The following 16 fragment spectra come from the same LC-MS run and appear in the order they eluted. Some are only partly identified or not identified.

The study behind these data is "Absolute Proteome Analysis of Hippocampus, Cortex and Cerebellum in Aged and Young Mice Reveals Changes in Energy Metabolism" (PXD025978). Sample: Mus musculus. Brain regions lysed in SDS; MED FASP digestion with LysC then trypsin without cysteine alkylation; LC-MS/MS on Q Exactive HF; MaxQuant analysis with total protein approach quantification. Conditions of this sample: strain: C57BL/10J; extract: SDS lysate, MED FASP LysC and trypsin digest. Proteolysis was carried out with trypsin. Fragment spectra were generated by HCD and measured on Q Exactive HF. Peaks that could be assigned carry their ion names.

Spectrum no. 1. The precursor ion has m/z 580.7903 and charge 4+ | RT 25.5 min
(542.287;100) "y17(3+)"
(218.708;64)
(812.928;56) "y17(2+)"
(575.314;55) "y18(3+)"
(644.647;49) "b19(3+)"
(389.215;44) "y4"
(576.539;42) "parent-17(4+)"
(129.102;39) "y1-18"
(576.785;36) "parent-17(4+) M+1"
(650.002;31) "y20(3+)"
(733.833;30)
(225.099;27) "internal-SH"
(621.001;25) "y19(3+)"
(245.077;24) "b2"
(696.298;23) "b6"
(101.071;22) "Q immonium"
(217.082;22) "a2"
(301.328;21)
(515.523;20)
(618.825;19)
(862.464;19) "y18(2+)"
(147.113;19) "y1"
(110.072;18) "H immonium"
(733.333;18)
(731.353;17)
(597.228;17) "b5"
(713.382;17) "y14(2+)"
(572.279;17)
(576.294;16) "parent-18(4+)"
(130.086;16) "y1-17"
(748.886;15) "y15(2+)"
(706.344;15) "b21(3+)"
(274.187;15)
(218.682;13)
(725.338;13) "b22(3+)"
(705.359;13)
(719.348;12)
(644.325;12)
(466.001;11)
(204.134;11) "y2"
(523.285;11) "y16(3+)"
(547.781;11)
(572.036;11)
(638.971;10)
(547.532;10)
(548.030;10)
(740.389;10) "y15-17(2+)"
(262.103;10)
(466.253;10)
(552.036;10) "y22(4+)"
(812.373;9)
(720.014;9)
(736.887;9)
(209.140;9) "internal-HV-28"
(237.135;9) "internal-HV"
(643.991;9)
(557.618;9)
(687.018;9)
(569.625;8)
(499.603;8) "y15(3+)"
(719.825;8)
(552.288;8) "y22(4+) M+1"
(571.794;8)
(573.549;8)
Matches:
#1 DEQSHVGAAPALRGSRSPN[+0.9840]GQGK [95%]
Protein: Capping protein inhibiting regulator of actin like (Cracdl, E9Q3M9)

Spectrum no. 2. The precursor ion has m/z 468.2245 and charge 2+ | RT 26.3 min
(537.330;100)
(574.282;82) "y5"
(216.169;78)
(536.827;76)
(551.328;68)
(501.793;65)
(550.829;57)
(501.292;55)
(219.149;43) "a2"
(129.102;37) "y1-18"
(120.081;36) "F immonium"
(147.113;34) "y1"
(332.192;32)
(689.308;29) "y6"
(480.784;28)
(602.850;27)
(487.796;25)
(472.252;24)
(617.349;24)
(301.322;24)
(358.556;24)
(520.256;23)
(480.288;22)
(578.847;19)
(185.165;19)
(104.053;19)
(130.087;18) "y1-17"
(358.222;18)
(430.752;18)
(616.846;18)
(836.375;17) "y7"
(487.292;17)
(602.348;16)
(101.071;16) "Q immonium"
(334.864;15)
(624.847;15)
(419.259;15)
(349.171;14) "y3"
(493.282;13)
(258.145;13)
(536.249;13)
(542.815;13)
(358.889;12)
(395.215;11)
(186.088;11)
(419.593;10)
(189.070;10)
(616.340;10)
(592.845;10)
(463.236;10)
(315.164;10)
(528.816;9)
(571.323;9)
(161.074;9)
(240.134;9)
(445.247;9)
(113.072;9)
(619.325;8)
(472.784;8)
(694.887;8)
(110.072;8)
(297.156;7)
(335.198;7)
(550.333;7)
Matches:
#1 VFDPQSDK [90%]
Protein: Actin-related protein 2/3 complex subunit 3 (Arpc3, Q9JM76)

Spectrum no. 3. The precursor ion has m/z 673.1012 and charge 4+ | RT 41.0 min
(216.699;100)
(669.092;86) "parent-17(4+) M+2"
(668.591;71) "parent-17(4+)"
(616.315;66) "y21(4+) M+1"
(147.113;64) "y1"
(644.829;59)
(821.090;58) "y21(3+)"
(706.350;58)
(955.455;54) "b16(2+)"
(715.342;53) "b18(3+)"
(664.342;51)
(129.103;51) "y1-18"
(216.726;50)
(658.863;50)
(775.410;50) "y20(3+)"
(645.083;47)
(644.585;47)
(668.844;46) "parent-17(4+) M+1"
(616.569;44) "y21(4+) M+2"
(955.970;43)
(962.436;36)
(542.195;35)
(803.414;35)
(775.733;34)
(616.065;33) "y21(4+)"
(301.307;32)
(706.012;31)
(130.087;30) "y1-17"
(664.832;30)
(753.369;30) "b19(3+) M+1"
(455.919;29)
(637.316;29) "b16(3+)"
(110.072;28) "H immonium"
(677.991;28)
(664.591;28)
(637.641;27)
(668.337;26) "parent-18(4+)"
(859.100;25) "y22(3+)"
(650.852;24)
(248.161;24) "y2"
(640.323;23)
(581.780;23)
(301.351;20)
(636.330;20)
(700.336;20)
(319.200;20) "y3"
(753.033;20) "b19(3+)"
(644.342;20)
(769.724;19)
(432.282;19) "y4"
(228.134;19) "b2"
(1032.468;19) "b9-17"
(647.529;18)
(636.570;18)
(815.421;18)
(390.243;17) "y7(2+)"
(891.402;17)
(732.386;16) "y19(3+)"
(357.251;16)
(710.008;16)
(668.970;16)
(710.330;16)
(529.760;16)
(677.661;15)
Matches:
#1 INHEGEVNRARYMPQNPHIIATK as its M+1 isotope [90%]
Protein: Histone-binding protein RBBP7 (Rbbp7, Q60973)

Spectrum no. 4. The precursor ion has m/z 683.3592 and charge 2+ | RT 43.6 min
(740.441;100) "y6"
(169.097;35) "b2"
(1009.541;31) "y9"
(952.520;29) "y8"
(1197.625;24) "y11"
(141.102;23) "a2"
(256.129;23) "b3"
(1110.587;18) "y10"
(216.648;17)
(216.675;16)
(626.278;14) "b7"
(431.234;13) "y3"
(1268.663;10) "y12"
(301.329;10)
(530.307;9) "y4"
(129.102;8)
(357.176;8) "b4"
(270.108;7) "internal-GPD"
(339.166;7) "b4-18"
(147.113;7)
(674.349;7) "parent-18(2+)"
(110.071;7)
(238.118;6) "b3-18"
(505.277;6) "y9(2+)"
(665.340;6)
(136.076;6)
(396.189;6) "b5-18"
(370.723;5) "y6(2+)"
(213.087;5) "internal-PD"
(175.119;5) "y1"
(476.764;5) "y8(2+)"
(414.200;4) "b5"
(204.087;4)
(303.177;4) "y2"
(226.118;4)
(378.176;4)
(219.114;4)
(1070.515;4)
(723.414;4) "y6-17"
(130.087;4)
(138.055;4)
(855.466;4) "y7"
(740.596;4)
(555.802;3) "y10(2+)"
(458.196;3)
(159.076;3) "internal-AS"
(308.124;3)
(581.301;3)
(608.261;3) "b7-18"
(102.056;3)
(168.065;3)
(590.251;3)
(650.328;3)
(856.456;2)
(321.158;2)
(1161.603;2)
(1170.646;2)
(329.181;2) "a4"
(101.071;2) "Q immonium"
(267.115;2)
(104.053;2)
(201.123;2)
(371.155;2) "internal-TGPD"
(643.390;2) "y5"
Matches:
#1 PASTGPDPLVQQR [99%]
Protein: Cyclin-dependent kinase 5 activator 2 (Cdk5r2, O35926)

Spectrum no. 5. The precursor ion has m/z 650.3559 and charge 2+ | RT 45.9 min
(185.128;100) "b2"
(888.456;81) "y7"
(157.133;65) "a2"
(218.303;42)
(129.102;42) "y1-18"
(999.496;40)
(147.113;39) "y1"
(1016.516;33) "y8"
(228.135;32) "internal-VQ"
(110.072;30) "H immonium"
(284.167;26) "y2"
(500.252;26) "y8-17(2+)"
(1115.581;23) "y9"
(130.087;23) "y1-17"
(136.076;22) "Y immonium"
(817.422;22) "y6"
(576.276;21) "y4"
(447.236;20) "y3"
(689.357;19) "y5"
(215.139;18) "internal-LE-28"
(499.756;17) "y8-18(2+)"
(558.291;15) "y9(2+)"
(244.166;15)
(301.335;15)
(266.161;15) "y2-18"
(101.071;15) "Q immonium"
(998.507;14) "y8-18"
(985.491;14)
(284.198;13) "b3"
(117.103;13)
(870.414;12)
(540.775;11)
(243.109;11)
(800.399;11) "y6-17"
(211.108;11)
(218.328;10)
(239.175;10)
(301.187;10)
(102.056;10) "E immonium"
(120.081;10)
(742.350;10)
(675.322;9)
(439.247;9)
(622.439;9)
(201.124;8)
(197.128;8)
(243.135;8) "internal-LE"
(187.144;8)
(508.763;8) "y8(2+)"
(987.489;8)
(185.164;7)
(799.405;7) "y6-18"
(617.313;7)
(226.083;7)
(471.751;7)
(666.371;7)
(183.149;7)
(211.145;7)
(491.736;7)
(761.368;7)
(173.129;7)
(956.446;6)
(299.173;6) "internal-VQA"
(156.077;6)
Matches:
#1 ALVQAQLEYHK [99%]
Protein: Endophilin-A1 (Sh3gl2, Q62420)

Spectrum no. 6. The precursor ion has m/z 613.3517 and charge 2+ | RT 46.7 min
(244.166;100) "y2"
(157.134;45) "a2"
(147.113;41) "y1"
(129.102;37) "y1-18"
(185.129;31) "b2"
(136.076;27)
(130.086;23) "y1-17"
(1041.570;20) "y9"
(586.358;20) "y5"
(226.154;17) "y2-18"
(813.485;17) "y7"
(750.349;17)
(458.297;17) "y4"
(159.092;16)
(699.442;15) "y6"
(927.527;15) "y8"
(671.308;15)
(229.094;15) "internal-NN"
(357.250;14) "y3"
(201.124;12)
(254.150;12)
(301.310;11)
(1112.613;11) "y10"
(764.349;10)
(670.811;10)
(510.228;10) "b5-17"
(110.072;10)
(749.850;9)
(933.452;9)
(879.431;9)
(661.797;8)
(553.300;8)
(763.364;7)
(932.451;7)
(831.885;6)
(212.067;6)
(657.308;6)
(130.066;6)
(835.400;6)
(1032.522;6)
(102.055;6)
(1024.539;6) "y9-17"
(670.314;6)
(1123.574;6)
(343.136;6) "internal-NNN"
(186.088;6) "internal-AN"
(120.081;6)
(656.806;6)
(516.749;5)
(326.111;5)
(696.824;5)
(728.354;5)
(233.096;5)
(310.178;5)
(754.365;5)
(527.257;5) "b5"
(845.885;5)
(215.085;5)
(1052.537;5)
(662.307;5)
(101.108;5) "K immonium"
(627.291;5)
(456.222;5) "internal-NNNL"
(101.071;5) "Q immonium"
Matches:
#1 LANNNLQTLPK [90%]
Protein: Leucine-rich glioma-inactivated protein 1 (Lgi1, Q9JIA1)

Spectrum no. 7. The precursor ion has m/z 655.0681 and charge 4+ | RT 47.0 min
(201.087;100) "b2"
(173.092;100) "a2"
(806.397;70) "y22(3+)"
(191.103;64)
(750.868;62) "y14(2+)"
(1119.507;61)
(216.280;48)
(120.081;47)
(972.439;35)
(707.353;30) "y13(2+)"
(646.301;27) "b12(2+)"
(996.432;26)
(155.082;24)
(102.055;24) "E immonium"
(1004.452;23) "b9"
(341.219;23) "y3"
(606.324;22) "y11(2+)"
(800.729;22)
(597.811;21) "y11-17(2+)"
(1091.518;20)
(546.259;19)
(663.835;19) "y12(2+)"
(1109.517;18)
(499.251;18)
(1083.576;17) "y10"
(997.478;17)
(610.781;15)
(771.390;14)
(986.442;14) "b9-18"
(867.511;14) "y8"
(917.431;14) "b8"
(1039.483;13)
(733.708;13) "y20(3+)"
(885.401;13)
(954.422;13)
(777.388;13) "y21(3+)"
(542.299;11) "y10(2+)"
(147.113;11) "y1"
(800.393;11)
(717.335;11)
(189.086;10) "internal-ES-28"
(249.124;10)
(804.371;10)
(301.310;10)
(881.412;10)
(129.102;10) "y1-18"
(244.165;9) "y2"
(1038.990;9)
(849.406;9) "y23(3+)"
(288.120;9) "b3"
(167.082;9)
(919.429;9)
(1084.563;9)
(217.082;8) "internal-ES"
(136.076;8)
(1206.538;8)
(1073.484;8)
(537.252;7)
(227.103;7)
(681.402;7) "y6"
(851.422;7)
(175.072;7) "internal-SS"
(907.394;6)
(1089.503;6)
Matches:
#1 AESMLRNDSLSSDQSESVRPSPPK [99%]

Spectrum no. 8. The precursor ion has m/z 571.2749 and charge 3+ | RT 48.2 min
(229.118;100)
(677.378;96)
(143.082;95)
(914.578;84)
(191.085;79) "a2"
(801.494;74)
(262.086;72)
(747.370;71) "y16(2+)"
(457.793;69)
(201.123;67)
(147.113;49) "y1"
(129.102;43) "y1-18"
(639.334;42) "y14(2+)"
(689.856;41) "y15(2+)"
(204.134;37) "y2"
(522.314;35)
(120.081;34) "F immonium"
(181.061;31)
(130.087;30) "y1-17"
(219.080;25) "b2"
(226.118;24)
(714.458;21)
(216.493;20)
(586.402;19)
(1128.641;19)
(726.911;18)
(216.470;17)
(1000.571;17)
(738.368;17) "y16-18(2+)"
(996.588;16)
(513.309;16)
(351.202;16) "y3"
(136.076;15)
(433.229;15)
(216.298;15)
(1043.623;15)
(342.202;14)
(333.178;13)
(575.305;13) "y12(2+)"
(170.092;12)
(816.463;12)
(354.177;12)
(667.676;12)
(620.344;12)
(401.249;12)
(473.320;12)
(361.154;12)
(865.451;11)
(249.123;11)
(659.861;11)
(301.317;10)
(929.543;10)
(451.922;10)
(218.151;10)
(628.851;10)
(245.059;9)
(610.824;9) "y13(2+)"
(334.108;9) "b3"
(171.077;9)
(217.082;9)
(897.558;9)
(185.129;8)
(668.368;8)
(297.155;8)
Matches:
#1 SMDTGAGSIREAGGAFGK [90%]
Protein: ATPase inhibitor, mitochondrial (Atp5if1, O35143)

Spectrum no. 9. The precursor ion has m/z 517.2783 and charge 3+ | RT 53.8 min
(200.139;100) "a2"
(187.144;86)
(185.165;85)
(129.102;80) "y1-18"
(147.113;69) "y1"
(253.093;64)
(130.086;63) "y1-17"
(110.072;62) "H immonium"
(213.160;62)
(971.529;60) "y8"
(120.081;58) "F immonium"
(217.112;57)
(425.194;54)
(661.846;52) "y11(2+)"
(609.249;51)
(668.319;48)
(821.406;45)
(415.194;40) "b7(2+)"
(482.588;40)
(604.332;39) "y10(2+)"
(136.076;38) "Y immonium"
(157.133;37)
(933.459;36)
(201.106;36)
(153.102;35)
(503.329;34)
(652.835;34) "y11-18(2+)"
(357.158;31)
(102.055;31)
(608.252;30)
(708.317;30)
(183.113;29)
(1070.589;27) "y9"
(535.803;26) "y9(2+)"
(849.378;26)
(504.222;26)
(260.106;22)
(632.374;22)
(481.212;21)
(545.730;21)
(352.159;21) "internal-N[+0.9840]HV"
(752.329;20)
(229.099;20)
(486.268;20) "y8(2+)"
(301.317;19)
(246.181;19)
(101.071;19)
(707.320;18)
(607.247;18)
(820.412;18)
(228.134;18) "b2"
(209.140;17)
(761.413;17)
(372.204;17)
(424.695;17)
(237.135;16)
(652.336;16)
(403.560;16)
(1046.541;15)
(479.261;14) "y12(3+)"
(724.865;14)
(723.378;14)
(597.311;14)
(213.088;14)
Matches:
#1 NLN[+0.9840]HVSYGRLTFK [85%]
Protein: Glutamate dehydrogenase 1, mitochondrial (Glud1, P26443)

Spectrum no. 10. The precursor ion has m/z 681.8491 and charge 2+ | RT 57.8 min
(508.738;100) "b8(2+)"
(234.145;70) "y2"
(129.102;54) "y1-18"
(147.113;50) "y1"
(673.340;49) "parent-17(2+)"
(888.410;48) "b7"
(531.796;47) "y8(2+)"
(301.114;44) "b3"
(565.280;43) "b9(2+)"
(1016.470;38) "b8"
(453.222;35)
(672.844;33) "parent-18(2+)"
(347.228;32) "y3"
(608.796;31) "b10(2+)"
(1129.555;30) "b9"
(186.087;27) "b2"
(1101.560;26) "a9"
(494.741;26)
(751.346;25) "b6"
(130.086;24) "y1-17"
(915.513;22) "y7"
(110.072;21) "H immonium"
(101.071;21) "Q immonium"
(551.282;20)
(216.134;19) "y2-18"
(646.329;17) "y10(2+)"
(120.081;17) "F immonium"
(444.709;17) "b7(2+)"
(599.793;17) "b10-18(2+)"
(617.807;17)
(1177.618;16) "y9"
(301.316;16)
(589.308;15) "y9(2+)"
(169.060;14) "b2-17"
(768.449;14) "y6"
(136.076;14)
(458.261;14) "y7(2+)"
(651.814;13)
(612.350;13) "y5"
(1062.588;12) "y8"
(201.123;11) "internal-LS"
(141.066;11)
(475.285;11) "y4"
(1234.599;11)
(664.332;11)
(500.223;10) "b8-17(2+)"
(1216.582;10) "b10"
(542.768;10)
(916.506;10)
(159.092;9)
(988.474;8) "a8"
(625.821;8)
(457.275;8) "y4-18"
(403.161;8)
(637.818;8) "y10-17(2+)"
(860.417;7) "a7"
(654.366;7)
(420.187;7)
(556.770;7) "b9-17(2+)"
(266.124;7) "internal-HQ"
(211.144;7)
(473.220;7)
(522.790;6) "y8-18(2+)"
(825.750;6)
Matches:
#1 ANDFFRHQLSK [99%]
Protein: Mitochondrial glutamate carrier 1 (Slc25a22, Q9D6M3)

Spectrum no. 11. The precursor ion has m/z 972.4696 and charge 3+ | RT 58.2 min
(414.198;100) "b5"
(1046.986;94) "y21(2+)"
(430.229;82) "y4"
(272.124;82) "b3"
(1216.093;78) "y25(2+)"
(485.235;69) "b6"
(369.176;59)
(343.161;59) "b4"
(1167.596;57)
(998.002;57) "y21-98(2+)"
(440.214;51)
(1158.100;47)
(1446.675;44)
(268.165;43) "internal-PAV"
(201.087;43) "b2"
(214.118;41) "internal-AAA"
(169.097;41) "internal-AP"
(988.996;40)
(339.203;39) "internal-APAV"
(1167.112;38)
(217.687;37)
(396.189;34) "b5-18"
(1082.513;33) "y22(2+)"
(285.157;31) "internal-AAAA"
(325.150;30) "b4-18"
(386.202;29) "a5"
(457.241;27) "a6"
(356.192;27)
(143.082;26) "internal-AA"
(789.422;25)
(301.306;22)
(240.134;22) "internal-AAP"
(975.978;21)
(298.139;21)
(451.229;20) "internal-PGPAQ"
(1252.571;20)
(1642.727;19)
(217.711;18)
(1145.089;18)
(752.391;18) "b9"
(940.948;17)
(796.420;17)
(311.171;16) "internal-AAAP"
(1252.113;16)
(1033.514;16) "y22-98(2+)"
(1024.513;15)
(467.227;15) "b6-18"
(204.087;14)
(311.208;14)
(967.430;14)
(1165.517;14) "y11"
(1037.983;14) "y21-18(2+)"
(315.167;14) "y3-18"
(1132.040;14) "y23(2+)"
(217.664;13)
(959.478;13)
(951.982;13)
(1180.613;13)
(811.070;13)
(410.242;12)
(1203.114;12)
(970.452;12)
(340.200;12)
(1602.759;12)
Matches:
#1 AEAAAAPAVAPGPAQPGHVSPTPATTS[+79.9663]PGEK [45%]
#2 AEAAAAPAVAPGPAQPGHVSPT[+79.9663]PATTSPGEK [15%]
#3 AEAAAAPAVAPGPAQPGHVSPTPAT[+79.9663]TSPGEK [10%]
#4 AEAAAAPAVAPGPAQPGHVSPTPATT[+79.9663]SPGEK [10%]
The site of the modification is ambiguous.

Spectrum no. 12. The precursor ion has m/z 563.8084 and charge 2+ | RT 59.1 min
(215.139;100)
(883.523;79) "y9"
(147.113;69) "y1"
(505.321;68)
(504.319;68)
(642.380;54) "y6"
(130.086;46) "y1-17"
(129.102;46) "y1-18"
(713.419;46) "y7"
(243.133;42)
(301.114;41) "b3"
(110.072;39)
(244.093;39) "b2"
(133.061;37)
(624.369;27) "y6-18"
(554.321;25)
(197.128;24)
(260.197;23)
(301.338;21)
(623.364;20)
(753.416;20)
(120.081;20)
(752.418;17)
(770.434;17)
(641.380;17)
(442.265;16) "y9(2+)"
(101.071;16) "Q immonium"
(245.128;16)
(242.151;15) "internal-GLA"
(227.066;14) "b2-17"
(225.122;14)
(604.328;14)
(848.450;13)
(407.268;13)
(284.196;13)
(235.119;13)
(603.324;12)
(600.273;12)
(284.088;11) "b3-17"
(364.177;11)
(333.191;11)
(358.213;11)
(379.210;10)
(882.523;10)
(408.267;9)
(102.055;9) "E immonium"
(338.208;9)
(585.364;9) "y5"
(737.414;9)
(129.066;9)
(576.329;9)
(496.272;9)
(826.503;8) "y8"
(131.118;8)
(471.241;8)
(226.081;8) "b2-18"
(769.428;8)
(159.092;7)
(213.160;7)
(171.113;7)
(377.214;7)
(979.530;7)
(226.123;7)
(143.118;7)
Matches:
#1 N[+0.9840]QGLAGPELVK [90%]
#2 NQ[+0.9840]GLAGPELVK [10%]
The site of the modification is ambiguous.
Protein: Microtubule-associated protein 6 (Map6, Q7TSJ2)

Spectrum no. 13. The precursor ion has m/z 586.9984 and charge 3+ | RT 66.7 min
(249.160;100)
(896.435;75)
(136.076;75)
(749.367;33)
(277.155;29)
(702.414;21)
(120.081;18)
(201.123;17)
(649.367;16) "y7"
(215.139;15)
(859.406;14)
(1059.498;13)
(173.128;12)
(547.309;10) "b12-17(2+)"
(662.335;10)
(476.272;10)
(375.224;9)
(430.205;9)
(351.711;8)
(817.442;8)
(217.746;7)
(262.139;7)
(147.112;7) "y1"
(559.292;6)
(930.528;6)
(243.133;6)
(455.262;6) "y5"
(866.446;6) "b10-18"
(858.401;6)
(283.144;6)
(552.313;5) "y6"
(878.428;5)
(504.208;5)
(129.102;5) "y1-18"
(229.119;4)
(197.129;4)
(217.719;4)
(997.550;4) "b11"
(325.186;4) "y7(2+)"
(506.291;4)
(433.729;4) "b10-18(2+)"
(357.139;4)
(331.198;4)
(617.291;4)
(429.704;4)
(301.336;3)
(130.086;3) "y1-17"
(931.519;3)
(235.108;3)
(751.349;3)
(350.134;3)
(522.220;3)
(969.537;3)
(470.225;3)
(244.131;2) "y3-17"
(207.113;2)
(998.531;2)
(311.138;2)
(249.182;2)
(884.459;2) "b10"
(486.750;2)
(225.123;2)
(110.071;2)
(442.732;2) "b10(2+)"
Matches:
#1 PRASGTGGLSLLPPPPGGK [90%]
Protein: Adaptin ear-binding coat-associated protein 1 (Necap1, Q9CR95)

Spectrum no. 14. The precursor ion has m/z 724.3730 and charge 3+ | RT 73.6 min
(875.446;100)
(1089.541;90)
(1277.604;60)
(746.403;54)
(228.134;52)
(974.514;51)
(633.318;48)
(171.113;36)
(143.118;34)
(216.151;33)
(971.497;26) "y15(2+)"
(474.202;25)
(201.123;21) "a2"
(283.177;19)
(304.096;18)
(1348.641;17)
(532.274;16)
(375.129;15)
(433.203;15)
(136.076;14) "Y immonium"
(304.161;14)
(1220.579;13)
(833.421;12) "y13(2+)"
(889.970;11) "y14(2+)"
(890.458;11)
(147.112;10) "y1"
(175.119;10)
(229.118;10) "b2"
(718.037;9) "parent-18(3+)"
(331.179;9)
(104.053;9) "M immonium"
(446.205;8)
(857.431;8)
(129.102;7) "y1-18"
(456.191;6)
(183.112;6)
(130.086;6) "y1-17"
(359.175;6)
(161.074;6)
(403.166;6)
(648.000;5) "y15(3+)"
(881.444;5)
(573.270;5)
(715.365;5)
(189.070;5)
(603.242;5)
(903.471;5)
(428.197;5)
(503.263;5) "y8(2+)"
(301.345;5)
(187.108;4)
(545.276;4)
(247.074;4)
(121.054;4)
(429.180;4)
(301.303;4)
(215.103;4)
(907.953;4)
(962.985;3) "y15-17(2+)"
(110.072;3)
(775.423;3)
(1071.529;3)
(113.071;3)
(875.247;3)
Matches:
#1 EVYLFERIDSQNREIMK as its M+1 isotope [70%]

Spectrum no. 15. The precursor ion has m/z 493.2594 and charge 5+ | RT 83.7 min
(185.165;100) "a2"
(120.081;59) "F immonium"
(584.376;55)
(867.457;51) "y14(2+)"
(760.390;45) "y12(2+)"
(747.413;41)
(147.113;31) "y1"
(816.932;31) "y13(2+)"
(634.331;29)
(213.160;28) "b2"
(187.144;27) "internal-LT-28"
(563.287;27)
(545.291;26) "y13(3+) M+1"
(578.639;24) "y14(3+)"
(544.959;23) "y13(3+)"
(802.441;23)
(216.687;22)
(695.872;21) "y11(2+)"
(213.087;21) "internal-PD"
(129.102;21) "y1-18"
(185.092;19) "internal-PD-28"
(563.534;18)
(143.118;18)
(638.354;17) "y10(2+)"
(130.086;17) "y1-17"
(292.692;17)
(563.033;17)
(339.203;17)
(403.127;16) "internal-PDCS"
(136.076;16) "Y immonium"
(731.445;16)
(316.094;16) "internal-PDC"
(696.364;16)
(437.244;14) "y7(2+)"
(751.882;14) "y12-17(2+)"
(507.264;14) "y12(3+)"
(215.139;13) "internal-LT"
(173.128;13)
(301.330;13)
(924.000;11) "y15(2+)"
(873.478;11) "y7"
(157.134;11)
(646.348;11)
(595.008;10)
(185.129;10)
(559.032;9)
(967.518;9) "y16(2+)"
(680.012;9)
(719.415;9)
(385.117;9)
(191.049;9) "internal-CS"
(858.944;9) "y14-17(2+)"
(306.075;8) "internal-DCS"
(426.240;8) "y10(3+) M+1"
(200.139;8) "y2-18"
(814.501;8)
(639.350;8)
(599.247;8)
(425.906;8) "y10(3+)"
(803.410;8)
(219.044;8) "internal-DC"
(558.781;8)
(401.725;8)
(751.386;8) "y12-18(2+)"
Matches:
#1 VIPDCSLTLEDFVRYRHQAAK as its M+1 isotope [99%]
Protein: PHD finger protein 24 (Phf24, Q80TL4)

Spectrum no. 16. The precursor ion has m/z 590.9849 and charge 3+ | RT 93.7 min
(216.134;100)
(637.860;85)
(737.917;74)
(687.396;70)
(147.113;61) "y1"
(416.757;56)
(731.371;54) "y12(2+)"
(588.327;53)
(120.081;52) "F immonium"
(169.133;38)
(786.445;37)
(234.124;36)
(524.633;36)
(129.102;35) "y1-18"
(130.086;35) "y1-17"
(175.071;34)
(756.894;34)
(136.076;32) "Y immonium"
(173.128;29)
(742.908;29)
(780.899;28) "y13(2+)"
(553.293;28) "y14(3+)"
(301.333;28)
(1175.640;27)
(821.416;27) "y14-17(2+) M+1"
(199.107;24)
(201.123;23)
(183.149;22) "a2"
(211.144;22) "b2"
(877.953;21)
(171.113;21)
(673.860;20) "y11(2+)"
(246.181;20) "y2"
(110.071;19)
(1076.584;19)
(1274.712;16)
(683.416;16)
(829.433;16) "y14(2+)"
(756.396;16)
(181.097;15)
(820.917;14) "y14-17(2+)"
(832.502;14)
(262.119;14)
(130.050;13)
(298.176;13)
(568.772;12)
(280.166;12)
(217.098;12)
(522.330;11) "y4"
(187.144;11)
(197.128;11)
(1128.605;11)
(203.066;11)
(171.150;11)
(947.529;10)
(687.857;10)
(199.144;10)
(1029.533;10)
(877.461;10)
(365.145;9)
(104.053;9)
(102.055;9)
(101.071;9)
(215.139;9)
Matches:
#1 LPVN[+0.9840]GFRSYVDLYVK [98%]
Protein: DNA topoisomerase 2-beta (Top2b, Q64511)